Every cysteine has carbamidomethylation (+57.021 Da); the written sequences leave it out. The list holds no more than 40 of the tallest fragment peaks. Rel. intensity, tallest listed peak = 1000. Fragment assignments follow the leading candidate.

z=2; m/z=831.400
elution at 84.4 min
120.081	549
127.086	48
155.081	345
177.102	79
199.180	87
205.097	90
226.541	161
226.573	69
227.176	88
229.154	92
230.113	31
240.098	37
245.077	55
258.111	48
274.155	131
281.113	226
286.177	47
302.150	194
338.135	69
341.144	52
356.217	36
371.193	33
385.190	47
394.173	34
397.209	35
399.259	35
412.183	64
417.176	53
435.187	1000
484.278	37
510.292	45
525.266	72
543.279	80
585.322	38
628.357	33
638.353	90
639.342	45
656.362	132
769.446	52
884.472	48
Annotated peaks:
y2: 281.113
y3: 338.135
y4: 435.187
b2: 227.176
b3: 356.217
b4: 484.278
b5: 585.322
b6: 656.362
b7: 769.446
b8: 884.472
y4-18: 417.176
b6-18: 638.353
a2: 199.180
internal-PG-28: 127.086
internal-PG: 155.081
internal-GF-28: 177.102
internal-GF: 205.097
internal-QT: 230.113
internal-DE: 245.077
internal-TAI: 286.177
internal-PGF: 302.150
internal-IEQ: 371.193
immonium F: 120.081
ID: LIEQTAIDVDEPGFD
Match confidence: very strong, 99%
Alternative assignments: none in contention
PTMs: none; Chemical formula: C73H112N16O28; Matched intensity: 76%; Protein match: Peptidase S8 (CBS1_04240, A0ABX5QRB4); Location: 431-445; Protein's organism: Fervidobacterium changbaicum; Measured neutral mass: 1660.785 Da; Termini: one end was not made by the enzyme; Order not shown by the fragments: V9-E11, F14-D15

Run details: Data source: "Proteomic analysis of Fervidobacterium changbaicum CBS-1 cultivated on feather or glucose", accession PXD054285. Material from Fervidobacterium changbaicum was analysed. Experimental condition: strain: CBS-1; genome: CP026721. Cleavage enzyme: trypsin. Data were collected on Orbitrap Exploris 480.